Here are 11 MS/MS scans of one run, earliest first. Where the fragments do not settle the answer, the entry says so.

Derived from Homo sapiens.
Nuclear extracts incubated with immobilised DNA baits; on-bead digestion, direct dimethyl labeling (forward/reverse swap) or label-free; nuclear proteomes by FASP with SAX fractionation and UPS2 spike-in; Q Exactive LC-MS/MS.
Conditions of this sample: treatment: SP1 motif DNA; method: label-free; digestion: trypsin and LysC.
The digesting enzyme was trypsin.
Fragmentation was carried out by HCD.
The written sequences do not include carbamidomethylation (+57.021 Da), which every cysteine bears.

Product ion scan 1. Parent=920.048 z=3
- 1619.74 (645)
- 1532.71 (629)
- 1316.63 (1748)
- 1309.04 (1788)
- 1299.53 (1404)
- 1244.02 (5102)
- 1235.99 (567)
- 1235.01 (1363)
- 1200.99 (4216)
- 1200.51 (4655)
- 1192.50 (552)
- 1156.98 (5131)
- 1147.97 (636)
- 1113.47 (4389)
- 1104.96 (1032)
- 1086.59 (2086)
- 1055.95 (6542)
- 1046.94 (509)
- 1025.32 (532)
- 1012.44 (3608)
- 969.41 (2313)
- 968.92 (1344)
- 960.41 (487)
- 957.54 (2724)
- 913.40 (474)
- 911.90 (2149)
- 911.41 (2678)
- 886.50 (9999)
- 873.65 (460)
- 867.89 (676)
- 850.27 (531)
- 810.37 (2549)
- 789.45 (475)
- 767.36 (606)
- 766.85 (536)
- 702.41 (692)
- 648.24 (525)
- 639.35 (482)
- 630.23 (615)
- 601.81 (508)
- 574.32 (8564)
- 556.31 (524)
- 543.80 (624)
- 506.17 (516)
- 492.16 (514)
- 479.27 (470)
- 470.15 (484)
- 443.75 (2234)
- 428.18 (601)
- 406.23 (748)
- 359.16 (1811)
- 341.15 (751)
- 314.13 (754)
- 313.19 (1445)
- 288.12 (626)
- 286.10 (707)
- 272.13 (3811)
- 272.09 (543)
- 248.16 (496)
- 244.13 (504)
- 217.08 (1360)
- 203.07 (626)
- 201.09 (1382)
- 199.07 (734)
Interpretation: AAESSSDSSDSDSSEDDEAPSKPAGTTK
Estimated confidence: 99%
Modifications: none
Calculated monoisotopic mass: 2757.1220 Da
Matched intensity: 85%
Species: Homo sapiens
Peak identities:
886.50 → y(9)+
574.32 → y(6)+
1055.95 → y(21)++
1156.98 → y(23)++
1244.02 → y(25)++
1200.51 → y(24)++
1113.47 → y(22)++
272.13 → b(3)+
1012.44 → y(20)++
957.54 → y(10)+
911.41 → y(18)++
810.37 → y(16)++
969.41 → y(19)++ isotope
443.75 → y(9)++
1086.59 → y(11)+
359.16 → b(4)+
1316.63 → y(13)+
313.19 → internal-PSK
1299.53 → y(26)-H2O++
201.09 → internal-AE
1235.01 → y(25)-H2O++
217.08 → internal-ES
968.92 → y(19)++
1104.96 → y(22)-NH3++
341.15 → b(4)-H2O+
406.23 → y(4)+
199.07 → internal-ES-H2O
702.41 → y(7)+
867.89 → y(17)++
1619.74 → y(16)+
1147.97 → y(23)-H2O++
1532.71 → y(15)+
288.12 → internal-AES
203.07 → internal-SD
543.80 → y(11)++
630.23 → b(7)-H2O+
767.36 → y(15)++ isotope
428.18 → b(5)-H2O+
766.85 → y(15)++
648.24 → b(7)+
556.31 → y(6)-H2O+
1046.94 → y(21)-H2O++
244.13 → a(3)+
248.16 → y(2)+
960.41 → y(19)-NH3++
789.45 → y(8)+
479.27 → y(10)++

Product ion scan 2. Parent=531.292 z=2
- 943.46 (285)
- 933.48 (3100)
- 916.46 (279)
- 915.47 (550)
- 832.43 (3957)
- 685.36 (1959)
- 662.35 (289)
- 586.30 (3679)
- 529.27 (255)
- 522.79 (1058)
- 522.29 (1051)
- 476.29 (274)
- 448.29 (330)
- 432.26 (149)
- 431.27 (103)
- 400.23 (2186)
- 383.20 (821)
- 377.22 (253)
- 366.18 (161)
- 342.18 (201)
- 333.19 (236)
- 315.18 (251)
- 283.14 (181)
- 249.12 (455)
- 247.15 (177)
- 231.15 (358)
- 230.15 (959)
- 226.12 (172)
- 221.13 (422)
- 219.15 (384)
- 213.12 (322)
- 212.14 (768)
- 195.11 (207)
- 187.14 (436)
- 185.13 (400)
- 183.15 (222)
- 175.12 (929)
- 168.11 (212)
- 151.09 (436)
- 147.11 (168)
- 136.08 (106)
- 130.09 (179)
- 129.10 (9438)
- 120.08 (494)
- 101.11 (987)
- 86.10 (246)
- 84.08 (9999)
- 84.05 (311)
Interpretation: KTFVGEPQR
Estimated confidence: 99%
Modifications: none
Calculated monoisotopic mass: 1060.5665 Da
Matched intensity: 72%
Species: Homo sapiens
Peak identities:
84.08 → imm. K-NH3
832.43 → y(7)+
586.30 → y(5)+
933.48 → y(8)+
400.23 → y(3)+
685.36 → y(6)+
522.79 → precursor-H2O++ isotope
522.29 → precursor-H2O++
101.11 → a(1)+
230.15 → b(2)+
175.12 → y(1)+
383.20 → y(3)-NH3+
212.14 → b(2)-H2O+
915.47 → y(8)-H2O+
120.08 → imm. F
249.12 → internal-TF
221.13 → internal-TF-CO
219.15 → internal-FV-CO
448.29 → a(4)+
213.12 → b(2)-NH3+
84.05 → imm. E-H2O
662.35 → b(6)+
916.46 → y(8)-NH3+
476.29 → b(4)+
529.27 → y(4)+
377.22 → b(3)+
247.15 → internal-FV
226.12 → internal-PQ

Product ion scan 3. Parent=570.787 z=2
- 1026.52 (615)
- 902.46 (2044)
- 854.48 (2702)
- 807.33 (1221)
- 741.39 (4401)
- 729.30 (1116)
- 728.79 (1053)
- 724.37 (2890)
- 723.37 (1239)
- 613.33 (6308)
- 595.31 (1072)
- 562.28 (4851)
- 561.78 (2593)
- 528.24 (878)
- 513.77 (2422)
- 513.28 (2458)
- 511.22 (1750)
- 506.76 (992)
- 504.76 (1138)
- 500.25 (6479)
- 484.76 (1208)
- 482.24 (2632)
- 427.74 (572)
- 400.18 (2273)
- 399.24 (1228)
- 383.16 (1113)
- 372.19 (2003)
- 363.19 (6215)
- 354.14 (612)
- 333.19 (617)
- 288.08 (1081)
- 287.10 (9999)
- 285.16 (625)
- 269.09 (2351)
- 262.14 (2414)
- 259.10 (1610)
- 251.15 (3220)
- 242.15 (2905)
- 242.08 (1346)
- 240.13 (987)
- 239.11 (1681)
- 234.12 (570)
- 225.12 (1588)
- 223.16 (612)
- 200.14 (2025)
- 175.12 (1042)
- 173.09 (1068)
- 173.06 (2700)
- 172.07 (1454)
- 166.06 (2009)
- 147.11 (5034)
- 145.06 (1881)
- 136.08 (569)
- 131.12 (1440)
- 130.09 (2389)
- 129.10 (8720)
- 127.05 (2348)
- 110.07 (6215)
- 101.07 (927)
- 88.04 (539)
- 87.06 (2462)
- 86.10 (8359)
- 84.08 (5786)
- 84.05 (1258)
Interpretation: N[Deamidated]GNLQLHTDK
Estimated confidence: 95%
Alternative assignments: NGN[Deamidated]LQLHTDK [5%]
The doubt is over which residue is modified.
Modifications: deamidation on N1
Calculated monoisotopic mass: 1139.5571 Da
Matched intensity: 82%
Species: Homo sapiens
Peak identities for the first candidate:
287.10 → b(3)+
129.10 → y(1)-H2O+
86.10 → imm. L/I
500.25 → y(4)+
613.33 → y(5)+
110.07 → imm. H
363.19 → y(3)+
84.08 → imm. K-NH3
147.11 → y(1)+
562.28 → precursor-NH3++
741.39 → y(6)+
251.15 → internal-LH
242.15 → internal-LQ
724.37 → y(6)-NH3+
854.48 → y(7)+
173.06 → b(2)+
482.24 → y(4)-H2O+
561.78 → precursor-H2O++
87.06 → imm. N
513.28 → y(9)++
262.14 → y(2)+
130.09 → y(1)-NH3+
269.09 → b(3)-H2O+
400.18 → b(4)+
372.19 → a(4)+
145.06 → a(2)+
511.22 → b(5)-NH3+
239.11 → internal-HT
259.10 → a(3)+
172.07 → internal-GN
84.05 → imm. Q-NH3
723.37 → y(6)-H2O+
484.76 → y(8)++
504.76 → y(9)-NH3++
383.16 → b(4)-NH3+
101.07 → imm. Q
528.24 → b(5)+
285.16 → internal-GNL
354.14 → internal-HTD
223.16 → internal-LH-CO
427.74 → y(7)++
88.04 → a(1)+

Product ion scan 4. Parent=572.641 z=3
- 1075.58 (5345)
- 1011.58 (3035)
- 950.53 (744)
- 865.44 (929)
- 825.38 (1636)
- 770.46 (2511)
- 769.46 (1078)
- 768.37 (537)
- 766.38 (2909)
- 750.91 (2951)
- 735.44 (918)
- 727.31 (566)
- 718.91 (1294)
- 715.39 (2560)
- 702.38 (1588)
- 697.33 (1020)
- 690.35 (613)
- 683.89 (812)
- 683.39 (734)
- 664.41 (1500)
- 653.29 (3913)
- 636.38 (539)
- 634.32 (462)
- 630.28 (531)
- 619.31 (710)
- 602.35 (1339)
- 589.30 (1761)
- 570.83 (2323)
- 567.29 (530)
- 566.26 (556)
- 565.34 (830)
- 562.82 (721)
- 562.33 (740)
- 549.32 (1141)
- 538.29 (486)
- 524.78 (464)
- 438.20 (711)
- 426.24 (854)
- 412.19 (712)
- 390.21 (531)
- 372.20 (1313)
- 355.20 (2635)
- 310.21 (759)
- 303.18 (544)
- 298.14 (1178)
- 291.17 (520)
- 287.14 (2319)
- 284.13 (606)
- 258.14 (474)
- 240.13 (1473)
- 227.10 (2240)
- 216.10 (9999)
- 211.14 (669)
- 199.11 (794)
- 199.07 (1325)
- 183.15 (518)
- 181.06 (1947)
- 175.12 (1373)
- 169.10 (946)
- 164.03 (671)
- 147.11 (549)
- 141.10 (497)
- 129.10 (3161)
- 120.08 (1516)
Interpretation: SQAPEKPLVISQM[Oxidation]GSK
Estimated confidence: 99%
Modifications: oxidation on M13
Calculated monoisotopic mass: 1714.8924 Da
Matched intensity: 71%
Species: Homo sapiens
Peak identities:
216.10 → b(2)+
1075.58 → y(10)+
653.29 → y(6)+
129.10 → y(1)-H2O+
1011.58 → y(10)-CH4SO+
750.91 → y(14)++
766.38 → y(7)+
355.20 → internal-PEK
715.39 → y(13)++
287.14 → b(3)+
227.10 → internal-PE
589.30 → y(6)-CH4SO+
702.38 → y(7)-CH4SO+
664.41 → internal-PEKPLV
240.13 → internal-EK-H2O
602.35 → y(11)++
199.07 → b(2)-NH3+
718.91 → y(14)-CH4SO++
298.14 → internal-APE
169.10 → internal-AP
865.44 → y(8)+
426.24 → b(8)++
565.34 → internal-PEKPL
683.89 → y(13)-CH4SO++ isotope
199.11 → internal-PE-CO
310.21 → internal-PLV
950.53 → b(9)+
683.39 → y(13)-CH4SO++
438.20 → y(4)+
211.14 → internal-PL
566.26 → y(5)+
147.11 → y(1)+
291.17 → y(3)+
183.15 → internal-PL-CO
141.10 → internal-AP-CO
538.29 → y(10)++
258.14 → internal-EK

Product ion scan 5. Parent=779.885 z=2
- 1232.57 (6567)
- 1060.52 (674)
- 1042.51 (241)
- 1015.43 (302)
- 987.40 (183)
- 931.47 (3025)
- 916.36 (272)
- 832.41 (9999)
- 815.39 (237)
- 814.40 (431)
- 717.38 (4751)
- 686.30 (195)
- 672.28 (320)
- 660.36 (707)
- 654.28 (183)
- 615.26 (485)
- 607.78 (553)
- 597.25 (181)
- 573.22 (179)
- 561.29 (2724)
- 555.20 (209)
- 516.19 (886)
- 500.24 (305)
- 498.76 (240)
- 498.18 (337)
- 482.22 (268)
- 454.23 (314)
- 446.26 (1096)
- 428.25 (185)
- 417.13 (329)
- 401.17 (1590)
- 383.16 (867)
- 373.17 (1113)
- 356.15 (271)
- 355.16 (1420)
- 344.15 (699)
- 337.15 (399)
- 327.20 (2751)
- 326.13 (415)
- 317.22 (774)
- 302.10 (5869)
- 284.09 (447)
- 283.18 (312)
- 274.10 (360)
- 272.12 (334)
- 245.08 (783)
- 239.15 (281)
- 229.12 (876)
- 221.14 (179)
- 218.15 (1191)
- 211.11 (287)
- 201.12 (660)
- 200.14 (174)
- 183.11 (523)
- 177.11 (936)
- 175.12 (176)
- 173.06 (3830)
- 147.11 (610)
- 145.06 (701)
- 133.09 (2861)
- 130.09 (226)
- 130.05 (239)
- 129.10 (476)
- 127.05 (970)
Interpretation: [Acetyl]-RKGDEVDGVDEVAK
Estimated confidence: 90%
Modifications: acetylation on the N-terminus
Calculated monoisotopic mass: 1557.7635 Da
Matched intensity: 73%
Species: Homo sapiens
Peak identities:
832.41 → y(8)+
1232.57 → y(12)+
302.10 → internal-GDE
717.38 → y(7)+
173.06 → internal-GD
931.47 → y(9)+
561.29 → y(5)+
401.17 → internal-GDEV
218.15 → y(2)+
446.26 → y(4)+
229.12 → internal-EV
245.08 → internal-DE
317.22 → y(3)+
660.36 → y(6)+
145.06 → internal-GD-CO
344.15 → internal-DEV
1060.52 → y(10)+
201.12 → y(2)-NH3+
147.11 → y(1)+
607.78 → y(12)-H2O++
129.10 → y(1)-H2O+
284.09 → internal-GDE-H2O
814.40 → y(8)-H2O+
326.13 → internal-DEV-H2O
272.12 → internal-VDG
211.11 → internal-EV-H2O
1042.51 → y(10)-H2O+
815.39 → y(8)-NH3+
130.09 → y(1)-NH3+
428.25 → y(4)-H2O+
200.14 → y(2)-H2O+

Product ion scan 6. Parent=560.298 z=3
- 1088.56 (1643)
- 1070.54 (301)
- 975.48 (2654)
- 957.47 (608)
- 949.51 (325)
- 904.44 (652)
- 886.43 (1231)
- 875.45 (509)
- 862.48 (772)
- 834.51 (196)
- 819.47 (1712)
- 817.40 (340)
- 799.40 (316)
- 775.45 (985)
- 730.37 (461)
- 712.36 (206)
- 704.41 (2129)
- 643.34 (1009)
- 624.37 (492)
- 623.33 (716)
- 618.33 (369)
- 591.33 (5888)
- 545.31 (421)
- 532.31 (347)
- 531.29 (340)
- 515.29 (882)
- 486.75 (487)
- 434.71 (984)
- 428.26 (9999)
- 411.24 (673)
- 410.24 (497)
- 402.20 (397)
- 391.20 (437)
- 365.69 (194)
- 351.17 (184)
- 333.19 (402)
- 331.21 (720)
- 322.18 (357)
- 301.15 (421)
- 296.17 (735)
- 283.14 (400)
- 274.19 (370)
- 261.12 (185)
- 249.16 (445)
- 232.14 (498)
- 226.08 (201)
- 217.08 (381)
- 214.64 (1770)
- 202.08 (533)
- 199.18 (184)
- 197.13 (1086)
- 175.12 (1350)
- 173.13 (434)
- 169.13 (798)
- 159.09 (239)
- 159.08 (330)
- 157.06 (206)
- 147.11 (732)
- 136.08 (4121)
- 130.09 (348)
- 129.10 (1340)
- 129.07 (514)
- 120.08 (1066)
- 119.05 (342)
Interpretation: KGSEIQSSSALYPVGR
Estimated confidence: 99%
Modifications: none
Calculated monoisotopic mass: 1677.8686 Da
Matched intensity: 73%
Species: Homo sapiens
Peak identities:
428.26 → y(4)+
591.33 → y(5)+
136.08 → imm. Y
975.48 → b(10)+
704.41 → y(6)+
214.64 → y(4)++
1088.56 → b(11)+
175.12 → y(1)+
886.43 → b(9)-H2O+
197.13 → internal-PV
643.34 → b(6)+
775.45 → y(7)+
515.29 → b(5)+
169.13 → internal-PV-CO
862.48 → y(8)+
296.17 → y(5)++
331.21 → y(3)+
411.24 → y(4)-NH3+
904.44 → b(9)+
957.47 → b(10)-H2O+
232.14 → y(2)+
730.37 → b(7)+
402.20 → b(4)+
217.08 → internal-SE
322.18 → b(6)++
817.40 → b(8)+
159.08 → internal-SA
949.51 → y(9)+
799.40 → b(8)-H2O+
1070.54 → b(11)-H2O+
712.36 → b(7)-H2O+
365.69 → b(7)++
261.12 → internal-YP

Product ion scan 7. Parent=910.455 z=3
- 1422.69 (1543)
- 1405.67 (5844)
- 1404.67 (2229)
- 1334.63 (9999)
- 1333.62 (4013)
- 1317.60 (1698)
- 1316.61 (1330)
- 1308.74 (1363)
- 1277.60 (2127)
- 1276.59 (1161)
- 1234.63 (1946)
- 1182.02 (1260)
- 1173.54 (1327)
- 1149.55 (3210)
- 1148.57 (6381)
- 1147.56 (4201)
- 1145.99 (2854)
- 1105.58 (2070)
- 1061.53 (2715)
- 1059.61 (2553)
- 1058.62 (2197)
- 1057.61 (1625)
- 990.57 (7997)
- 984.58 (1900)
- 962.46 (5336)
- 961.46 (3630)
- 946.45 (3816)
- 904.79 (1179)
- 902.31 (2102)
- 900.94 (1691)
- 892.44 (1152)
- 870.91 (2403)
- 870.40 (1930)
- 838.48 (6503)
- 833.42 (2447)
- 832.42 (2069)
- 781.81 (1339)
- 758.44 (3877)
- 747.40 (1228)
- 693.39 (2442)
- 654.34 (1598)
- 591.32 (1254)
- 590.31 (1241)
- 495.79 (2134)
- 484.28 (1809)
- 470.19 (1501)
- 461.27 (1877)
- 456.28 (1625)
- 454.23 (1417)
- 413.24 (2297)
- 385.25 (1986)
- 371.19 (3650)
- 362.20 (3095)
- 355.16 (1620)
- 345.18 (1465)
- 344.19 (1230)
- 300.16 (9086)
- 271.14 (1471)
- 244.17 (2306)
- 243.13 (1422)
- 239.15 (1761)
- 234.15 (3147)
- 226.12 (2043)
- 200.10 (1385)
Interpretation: KQKPQEVPQEN[Deamidated]GMEDPSISFSKPK
Estimated confidence: 80%
Alternative assignments: KQKPQEVPQ[Deamidated]ENGMEDPSISFSKPK [5%]
The doubt is over which residue is modified.
Species: Homo sapiens
Peak identities for the first candidate:
990.57 → y(9)+
838.48 → b(7)+
1405.67 → y(13)-NH3+
946.45 → y(17)++
693.39 → y(6)+
870.91 → b(15)++ isotope
244.17 → y(2)+
1404.67 → y(13)-H2O+
495.79 → y(9)++
1105.58 → y(10)+
385.25 → b(3)+
1234.63 → y(11)+
870.40 → b(15)++
239.15 → b(2)-H2O+
355.16 → internal-PQE
654.34 → b(11)++
1422.69 → y(13)+
470.19 → internal-PQEN[Deamidated]
454.23 → internal-PQEV
904.79 → precursor-NH3+++
Probably co-isolated: LGELAGESVENQEVQSK/2 at m/z 908.95, with y(2)+ 234.15, b(3)+ 300.16, y(3)+ 362.20, b(4)+ 413.24, y(4)+ 461.27, b(5)+ 484.28, y(5)+ 590.31, y(7)+ 832.42, y(8)+ 961.46, y(10)+ 1147.56, y(11)+ 1276.59, y(12)+ 1333.62

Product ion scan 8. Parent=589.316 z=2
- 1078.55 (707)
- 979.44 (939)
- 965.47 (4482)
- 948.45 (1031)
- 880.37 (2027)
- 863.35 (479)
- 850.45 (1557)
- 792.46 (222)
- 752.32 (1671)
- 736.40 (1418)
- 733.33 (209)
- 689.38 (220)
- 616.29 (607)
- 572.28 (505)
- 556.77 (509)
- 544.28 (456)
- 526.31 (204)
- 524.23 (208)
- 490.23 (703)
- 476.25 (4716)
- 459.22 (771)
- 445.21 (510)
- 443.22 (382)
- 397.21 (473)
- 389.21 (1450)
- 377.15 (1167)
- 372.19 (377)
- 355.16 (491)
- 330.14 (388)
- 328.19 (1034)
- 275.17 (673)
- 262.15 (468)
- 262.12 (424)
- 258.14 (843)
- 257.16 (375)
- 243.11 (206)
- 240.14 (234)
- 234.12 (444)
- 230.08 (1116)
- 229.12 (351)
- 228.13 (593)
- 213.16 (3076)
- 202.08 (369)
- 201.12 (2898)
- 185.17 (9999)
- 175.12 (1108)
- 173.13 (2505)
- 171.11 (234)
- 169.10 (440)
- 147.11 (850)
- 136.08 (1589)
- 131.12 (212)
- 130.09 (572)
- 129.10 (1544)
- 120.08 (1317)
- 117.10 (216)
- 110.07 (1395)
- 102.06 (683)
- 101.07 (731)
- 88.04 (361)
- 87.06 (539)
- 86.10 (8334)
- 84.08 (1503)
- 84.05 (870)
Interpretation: VLN[Deamidated]NFISNQK
Estimated confidence: 99%
Modifications: deamidation on N3
Calculated monoisotopic mass: 1176.6139 Da
Matched intensity: 77%
Species: Homo sapiens
Peak identities:
185.17 → a(2)+
86.10 → imm. L/I
476.25 → y(4)+
965.47 → y(8)+
213.16 → b(2)+
201.12 → internal-IS
173.13 → internal-IS-CO
850.45 → y(7)+
129.10 → y(1)-H2O+
84.08 → imm. K-NH3
389.21 → y(3)+
736.40 → y(6)+
120.08 → imm. F
377.15 → internal-N[Deamidated]NF
230.08 → internal-N[Deamidated]N
328.19 → b(3)+
948.45 → y(8)-NH3+
84.05 → imm. Q-NH3
147.11 → y(1)+
258.14 → y(2)-NH3+
459.22 → y(4)-NH3+
101.07 → imm. Q
1078.55 → y(9)+
275.17 → y(2)+
130.09 → y(1)-NH3+
87.06 → imm. N
234.12 → internal-NF-CO
262.12 → internal-NF
330.14 → internal-SNQ
443.22 → internal-ISNQ
372.19 → y(3)-NH3+
257.16 → y(2)-H2O+
202.08 → internal-SN
229.12 → internal-LN[Deamidated]
243.11 → internal-NQ

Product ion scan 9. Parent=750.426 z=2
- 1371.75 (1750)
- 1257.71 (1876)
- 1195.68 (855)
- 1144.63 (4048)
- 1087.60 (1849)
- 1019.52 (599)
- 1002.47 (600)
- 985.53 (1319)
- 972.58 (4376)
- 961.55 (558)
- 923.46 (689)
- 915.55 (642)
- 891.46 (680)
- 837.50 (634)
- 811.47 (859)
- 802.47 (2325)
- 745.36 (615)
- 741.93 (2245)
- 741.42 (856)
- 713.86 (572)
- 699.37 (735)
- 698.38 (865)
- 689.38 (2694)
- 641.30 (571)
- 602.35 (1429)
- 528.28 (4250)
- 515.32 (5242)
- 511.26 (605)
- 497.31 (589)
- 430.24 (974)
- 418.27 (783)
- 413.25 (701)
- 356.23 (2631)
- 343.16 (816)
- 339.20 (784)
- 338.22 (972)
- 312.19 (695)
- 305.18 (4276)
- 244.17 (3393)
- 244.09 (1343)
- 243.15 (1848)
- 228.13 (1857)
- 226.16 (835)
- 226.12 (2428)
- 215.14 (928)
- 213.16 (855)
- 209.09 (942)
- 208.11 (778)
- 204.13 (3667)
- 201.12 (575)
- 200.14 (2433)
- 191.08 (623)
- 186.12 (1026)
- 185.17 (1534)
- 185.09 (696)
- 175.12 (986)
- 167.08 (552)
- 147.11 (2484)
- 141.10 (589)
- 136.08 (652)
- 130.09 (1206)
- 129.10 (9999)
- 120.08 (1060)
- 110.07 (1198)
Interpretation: KNIGN[Deamidated]GIISSPLTGK
Estimated confidence: 99%
Modifications: deamidation on N5
Calculated monoisotopic mass: 1498.8355 Da
Matched intensity: 76%
Species: Homo sapiens
Peak identities:
129.10 → y(1)-H2O+
515.32 → y(5)+
972.58 → y(10)+
305.18 → y(3)+
528.28 → b(5)+
1144.63 → y(12)+
204.13 → y(2)+
689.38 → y(7)+
356.23 → b(3)+
147.11 → y(1)+
200.14 → internal-NI-CO
226.12 → b(2)-NH3+
802.47 → y(8)+
1257.71 → y(13)+
228.13 → internal-NI
1087.60 → y(11)+
243.15 → b(2)+
1371.75 → y(14)+
602.35 → y(6)+
985.53 → b(10)+
130.09 → y(1)-NH3+
186.12 → y(2)-H2O+
338.22 → b(3)-H2O+
215.14 → internal-LT
698.38 → b(7)+
811.47 → b(8)+
741.42 → precursor-H2O++
1195.68 → b(12)+
343.16 → internal-IGN[Deamidated]G
339.20 → b(3)-NH3+
418.27 → y(4)+
413.25 → b(4)+
185.09 → internal-SP
312.19 → internal-PLT
915.55 → y(9)+
511.26 → b(5)-NH3+
497.31 → y(5)-H2O+
201.12 → internal-IS
167.08 → internal-SP-H2O

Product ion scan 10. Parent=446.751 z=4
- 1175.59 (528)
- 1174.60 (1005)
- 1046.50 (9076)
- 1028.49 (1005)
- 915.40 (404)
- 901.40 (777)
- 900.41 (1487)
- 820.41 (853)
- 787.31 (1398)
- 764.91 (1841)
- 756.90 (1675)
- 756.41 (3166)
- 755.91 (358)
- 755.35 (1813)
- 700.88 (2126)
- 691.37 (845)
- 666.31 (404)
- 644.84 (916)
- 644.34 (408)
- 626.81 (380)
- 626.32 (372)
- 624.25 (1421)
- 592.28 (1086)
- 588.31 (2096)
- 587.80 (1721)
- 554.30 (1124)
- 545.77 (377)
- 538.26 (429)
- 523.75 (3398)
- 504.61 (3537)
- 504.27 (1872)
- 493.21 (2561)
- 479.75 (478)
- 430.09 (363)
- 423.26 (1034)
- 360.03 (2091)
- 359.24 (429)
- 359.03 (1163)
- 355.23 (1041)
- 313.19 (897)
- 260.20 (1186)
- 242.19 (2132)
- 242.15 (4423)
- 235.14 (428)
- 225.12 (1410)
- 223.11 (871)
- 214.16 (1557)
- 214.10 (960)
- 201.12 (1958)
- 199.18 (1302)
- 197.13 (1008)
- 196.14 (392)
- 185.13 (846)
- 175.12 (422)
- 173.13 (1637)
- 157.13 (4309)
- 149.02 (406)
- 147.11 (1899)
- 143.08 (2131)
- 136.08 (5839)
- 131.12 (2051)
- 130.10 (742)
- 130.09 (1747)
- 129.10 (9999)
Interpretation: AALQILKPEEHMYLK
Estimated confidence: 99%
Modifications: none
Calculated monoisotopic mass: 1782.9702 Da
Matched intensity: 56%
Species: Homo sapiens
Peak identities:
129.10 → y(1)-H2O+
1046.50 → y(8)+
136.08 → imm. Y
523.75 → y(8)++
756.41 → y(12)-NH3++
242.19 → y(2)-H2O+
143.08 → b(2)+
700.88 → y(11)++
588.31 → y(9)++ isotope
147.11 → y(1)+
764.91 → y(12)++
130.09 → y(1)-NH3+
587.80 → y(9)++
624.25 → internal-PEEHM
787.31 → internal-PEEHMY
260.20 → y(2)+
554.30 → y(4)+
355.23 → internal-LQI
423.26 → y(3)+
1174.60 → y(9)+
1028.49 → y(8)-H2O+
313.19 → internal-ALQ
820.41 → y(6)+
691.37 → y(5)+
644.34 → y(10)++
755.91 → y(12)-H2O++

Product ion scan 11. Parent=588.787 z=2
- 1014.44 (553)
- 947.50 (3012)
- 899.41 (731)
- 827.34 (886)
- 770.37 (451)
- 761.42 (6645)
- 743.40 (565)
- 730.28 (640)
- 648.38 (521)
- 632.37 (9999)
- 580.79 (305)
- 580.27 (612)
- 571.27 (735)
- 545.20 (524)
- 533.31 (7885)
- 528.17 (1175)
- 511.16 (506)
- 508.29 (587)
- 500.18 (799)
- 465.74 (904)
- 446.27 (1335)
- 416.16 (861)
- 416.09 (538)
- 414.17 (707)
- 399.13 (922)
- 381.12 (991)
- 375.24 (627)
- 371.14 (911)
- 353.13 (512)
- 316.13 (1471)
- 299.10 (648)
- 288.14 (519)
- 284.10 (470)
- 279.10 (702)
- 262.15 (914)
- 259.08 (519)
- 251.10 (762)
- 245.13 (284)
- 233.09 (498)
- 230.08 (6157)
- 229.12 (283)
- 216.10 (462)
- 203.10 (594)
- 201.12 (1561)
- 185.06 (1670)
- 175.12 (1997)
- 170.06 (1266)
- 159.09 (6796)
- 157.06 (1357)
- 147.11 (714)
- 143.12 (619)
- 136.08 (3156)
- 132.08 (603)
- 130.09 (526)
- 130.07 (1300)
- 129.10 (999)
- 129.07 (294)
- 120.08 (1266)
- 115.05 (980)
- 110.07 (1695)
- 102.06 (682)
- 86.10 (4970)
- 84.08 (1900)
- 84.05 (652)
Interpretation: NN[Deamidated]WEVSALSR
Estimated confidence: 75%
Alternative assignments: N[Deamidated]NWEVSALSR [25%]
The doubt is over which residue is modified.
Species: Homo sapiens
Peak identities for the first candidate:
632.37 → y(6)+
533.31 → y(5)+
159.09 → imm. W
761.42 → y(7)+
230.08 → b(2)+
86.10 → imm. L/I
947.50 → y(8)+
175.12 → y(1)+
201.12 → internal-LS
316.13 → internal-WE
446.27 → y(4)+
528.17 → b(4)-NH3+
399.13 → b(3)-NH3+
262.15 → y(2)+
465.74 → y(8)-NH3++
416.16 → b(3)+
102.06 → imm. E
84.05 → imm. E-H2O
375.24 → y(3)+
580.27 → precursor-NH3++
743.40 → y(7)-H2O+
545.20 → b(4)+
288.14 → internal-WE-CO
245.13 → y(2)-NH3+
229.12 → internal-EV